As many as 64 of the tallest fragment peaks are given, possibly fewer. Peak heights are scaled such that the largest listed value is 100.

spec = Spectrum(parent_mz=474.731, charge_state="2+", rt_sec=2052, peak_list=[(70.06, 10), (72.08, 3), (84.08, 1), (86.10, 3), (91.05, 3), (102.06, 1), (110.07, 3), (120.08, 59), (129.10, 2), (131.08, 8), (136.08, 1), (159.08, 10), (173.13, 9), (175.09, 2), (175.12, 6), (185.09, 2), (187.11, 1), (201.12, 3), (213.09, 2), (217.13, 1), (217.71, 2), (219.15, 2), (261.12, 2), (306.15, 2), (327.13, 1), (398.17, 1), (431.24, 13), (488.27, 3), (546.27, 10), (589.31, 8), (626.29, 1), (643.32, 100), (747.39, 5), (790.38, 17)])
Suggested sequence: SAFPDNAAR (secure)
Formula: C40H61N13O14
Theoretical neutral mass: 947.4461 Da
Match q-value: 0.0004
Protein match: TNF receptor-associated factor 2 (TRAF2, Q12933)
Position in protein: 89-97
Species: Homo sapiens
Order not fixed by the main ion series: S1-A2, N6-A8
Fragment matches:
| m/z | ion |
|---|---|
| 70.06 | imm(P) |
| 120.08 | imm(F) |
| 131.08 | a2 |
| 159.08 | b2 |
| 175.12 | y1 |
| 185.09 | internal PD-CO |
| 213.09 | internal PD |
| 306.15 | b3 |
| 327.13 | internal PDN |
| 398.17 | internal PDNA |
| 431.24 | y4 |
| 546.27 | y5 |
| 626.29 | y6-NH3 |
| 643.32 | y6 |
| 790.38 | y7 |

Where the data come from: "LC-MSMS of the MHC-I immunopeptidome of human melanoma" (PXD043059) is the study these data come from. The sample is from Homo sapiens. Sample conditions: extract: MHC class I immunoprecipitated peptides. The peptides were measured without protease digestion. Acquired on orbitrap.